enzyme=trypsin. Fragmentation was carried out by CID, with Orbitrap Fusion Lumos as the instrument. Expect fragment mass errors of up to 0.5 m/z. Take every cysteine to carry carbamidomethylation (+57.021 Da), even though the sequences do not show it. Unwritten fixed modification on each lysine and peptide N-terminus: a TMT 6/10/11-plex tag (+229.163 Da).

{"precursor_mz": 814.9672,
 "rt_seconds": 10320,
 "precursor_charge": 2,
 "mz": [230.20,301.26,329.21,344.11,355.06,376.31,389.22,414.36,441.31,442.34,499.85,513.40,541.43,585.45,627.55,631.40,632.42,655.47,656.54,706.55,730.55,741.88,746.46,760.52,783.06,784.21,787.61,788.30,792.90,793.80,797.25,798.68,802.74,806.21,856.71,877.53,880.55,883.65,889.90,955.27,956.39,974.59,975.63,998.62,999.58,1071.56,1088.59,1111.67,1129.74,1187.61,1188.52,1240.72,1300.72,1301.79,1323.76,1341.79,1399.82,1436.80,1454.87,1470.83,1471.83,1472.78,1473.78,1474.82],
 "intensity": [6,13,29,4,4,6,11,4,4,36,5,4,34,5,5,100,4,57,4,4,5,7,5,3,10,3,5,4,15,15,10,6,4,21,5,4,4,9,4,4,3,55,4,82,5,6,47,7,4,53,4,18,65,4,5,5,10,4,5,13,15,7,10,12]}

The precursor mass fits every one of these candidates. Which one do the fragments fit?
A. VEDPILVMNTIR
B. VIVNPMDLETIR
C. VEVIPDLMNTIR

Answer: B

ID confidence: 0.99
Fragment assignments: 301.26 (a1); 329.21 (b1); 389.22 (y3); 414.36 (a2); 442.34 (b2); 513.40 (a3); 541.43 (b3); 627.55 (a4); 631.40 (y5); 632.42 (y5 13C); 655.47 (b4); 656.54 (b4 13C); 746.46 (y6); 806.21 (parent-H2O++); 877.53 (y7); 883.65 (b6); 974.59 (y8); 975.63 (y8 13C); 998.62 (b7); 999.58 (b7 13C); 1071.56 (y9-NH3); 1088.59 (y9); 1111.67 (b8); 1187.61 (y10); 1188.52 (y10 13C); 1240.72 (b9); 1300.72 (y11); 1301.79 (y11 13C); 1323.76 (b10-H2O); 1341.79 (b10); 1436.80 (b11-H2O); 1454.87 (b11)